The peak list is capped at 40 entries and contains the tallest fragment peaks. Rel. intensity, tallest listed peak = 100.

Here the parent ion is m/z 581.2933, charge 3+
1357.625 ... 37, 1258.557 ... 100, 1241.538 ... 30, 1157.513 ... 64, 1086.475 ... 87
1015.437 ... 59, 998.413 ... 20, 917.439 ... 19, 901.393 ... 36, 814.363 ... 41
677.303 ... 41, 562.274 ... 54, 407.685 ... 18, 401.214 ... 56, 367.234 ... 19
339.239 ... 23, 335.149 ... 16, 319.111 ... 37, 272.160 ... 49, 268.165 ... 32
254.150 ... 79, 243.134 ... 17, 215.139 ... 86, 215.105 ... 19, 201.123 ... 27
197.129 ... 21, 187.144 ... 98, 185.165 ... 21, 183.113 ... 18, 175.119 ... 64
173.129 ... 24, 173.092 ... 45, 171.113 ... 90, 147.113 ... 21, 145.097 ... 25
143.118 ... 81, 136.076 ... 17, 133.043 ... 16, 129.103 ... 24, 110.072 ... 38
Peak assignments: 175.119 is y1 | 335.149 is y2 | 562.274 is y4 | 677.303 is y5 | 814.363 is y6 | 407.685 is y6++ | 901.393 is y7 | 1015.437 is y8 | 1086.475 is y9 | 1157.513 is y10 | 1258.557 is y11 | 1357.625 is y12 | 171.113 is b2 | 272.160 is b3 | 998.413 is y8-NH3 | 1241.538 is y11-NH3 | 254.150 is b3-H2O | 367.234 is b4-H2O | 143.118 is a2 | 145.097 is int. AT-CO | 173.092 is int. AT | 173.129 is int. VT-CO | 183.113 is int. VT-H2O | 187.144 is int. TL-CO | 197.129 is int. TL-H2O | 201.123 is int. VT | 215.139 is int. TL | 110.072 is immonium H | 133.043 is immonium C(cam)
Top candidate: VATLVTAANSHDNLC(cam)R, probability 0.99
Formula: C71H120N24O25S
Mass error: +0.2 ppm
Bonds covered: 13 of 15
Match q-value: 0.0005
Precursor neutral mass: 1740.858 Da
Order taken from the database: V1-A2, N13-L14

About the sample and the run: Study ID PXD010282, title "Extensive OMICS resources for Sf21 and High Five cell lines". The study covers Spodoptera frugiperda and Trichoplusia ni. Digestion: trypsin. Multiply charged fragments may be listed at their singly charged m/z, since the data were charge-deconvoluted.